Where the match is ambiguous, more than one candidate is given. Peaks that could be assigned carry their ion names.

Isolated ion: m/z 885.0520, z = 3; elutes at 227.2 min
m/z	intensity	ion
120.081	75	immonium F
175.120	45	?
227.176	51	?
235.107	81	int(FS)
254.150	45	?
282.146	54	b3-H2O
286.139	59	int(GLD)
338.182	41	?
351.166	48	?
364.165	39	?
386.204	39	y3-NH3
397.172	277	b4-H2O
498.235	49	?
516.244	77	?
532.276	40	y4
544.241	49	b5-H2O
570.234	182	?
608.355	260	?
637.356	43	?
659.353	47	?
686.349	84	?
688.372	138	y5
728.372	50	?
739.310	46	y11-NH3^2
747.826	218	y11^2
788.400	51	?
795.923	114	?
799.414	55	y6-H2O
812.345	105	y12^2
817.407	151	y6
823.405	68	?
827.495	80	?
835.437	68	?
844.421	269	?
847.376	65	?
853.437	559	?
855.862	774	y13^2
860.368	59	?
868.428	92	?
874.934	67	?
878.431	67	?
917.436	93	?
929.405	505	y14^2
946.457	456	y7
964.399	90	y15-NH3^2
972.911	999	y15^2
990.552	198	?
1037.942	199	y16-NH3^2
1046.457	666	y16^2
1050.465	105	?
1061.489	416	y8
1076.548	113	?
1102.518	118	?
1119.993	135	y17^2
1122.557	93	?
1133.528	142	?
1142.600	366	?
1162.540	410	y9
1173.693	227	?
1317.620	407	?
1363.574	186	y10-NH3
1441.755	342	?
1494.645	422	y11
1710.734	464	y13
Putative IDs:
* EGLDFFSFSENW[+31.9898]TDEEREQQK, probability 0.90
Chemical formula: C115H161N29O44
Calculated monoisotopic mass: 2652.1252 Da
Mass error: +3.4 ppm
Cleavages seen: 13 of 20
Neutral mass: 2652.134 Da

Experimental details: The study covers Homo sapiens and Toxoplasma gondii RH. The sample: strain: RH AP2XII-1 mAID / AP2XI-2 mAID; material: infected human foreskin fibroblast cells; genotype: AP2XII-1 and AP2XI-2 conditional double knockdown (auxin-inducible degron); treatment: indole-3-acetic acid (AP2 depletion); time: 48 h; medium: DMEM with 10% fetal bovine serum. The proteins underwent trypsin digestion. Instrument for these spectra: Q Exactive HF.